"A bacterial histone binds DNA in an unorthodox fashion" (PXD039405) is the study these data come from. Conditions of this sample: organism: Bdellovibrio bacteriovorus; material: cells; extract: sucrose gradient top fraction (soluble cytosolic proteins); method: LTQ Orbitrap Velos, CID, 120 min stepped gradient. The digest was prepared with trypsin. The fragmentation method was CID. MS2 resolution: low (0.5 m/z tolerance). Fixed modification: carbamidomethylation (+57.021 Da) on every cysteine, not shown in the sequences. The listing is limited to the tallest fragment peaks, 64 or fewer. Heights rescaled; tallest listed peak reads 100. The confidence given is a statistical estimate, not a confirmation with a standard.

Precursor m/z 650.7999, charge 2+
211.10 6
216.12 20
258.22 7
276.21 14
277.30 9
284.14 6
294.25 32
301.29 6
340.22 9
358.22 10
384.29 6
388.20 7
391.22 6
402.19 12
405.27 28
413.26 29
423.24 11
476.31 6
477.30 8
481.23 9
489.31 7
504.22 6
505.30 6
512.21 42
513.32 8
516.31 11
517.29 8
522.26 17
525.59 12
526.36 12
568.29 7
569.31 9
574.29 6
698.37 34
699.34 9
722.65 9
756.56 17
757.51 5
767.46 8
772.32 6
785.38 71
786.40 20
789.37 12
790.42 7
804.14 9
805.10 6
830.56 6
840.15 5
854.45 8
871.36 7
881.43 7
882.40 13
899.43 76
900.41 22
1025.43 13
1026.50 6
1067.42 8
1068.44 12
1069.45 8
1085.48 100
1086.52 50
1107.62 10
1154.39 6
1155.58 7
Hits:
  SQWNSADVHEK, probability 0.99
Modifications: none; Calculated monoisotopic mass: 1299.5844 Da; Intensity explained: 66%; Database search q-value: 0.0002; Source protein: Glycosyl transferase (B9G79_10290, A0A1Z3N8Z8); Protein's organism: Bdellovibrio bacteriovorus; Precursor neutral mass: 1299.585 Da
Peak labels:
276.21,y2+
413.26,y3+
512.21,y4+
698.37,y6+
785.38,y7+
899.43,y8+
1085.48,y9+
216.12,b2+
402.19,b3+
516.31,b4+
789.37,b7+
1025.43,b9+
1154.39,b10+
258.22,y2-H2O+
767.46,y7-H2O+
881.43,y8-H2O+
882.40,y8-NH3+
1067.42,y9-H2O+
1068.44,y9-NH3+
772.32,b7-NH3+
871.36,b8-NH3+
513.32,y4+ 13C
699.34,y6+ 13C
786.40,y7+ 13C
790.42,b7+ 13C
900.41,y8+ 13C
1026.50,b9+ 13C
1069.45,y9-NH3+ 13C
1086.52,y9+ 13C